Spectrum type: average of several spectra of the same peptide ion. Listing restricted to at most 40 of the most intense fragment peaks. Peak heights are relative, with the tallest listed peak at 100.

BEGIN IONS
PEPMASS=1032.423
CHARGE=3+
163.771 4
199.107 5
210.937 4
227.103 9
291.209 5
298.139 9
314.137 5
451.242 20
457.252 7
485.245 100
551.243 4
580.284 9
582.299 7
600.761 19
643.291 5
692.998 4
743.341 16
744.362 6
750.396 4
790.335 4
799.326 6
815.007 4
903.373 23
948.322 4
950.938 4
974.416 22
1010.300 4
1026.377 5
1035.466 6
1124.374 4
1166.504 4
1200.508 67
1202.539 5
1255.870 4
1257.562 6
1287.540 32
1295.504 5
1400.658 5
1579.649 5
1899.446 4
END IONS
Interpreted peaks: y1 +K[iTRAQ4plex] 291.209; y2 +C[Carbamidomethyl] 451.242; y3 +E 580.284; y4 +Y 743.341; y5 +C[Carbamidomethyl] 903.373; y6 +A 974.416; y8 +PE 1200.508; y8(2+) 600.761; y9 +S 1287.540; b4 485.245; b5 +P 582.299; b7 +PA 750.396; b10-H3PO4 1035.466; b11-H3PO4 1166.504; a4 457.252; PE-CO internal 199.107; PE internal 227.103; PEA internal 298.139; SPE internal 314.137
Proposed sequence: [iTRAQ4plex]-GGPEPPASS[Phospho]EMDDNSLSPEAC[Carbamidomethyl]YEC[Carbamidomethyl]K[iTRAQ4plex]
Certainty: 0.45
Close rivals: [iTRAQ4plex]-GGPEPPAS[Phospho]SEMDDNSLSPEAC[Carbamidomethyl]YEC[Carbamidomethyl]K[iTRAQ4plex], probability 0.45

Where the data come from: The sample was taken from Mus musculus. Fragmentation was done with HCD.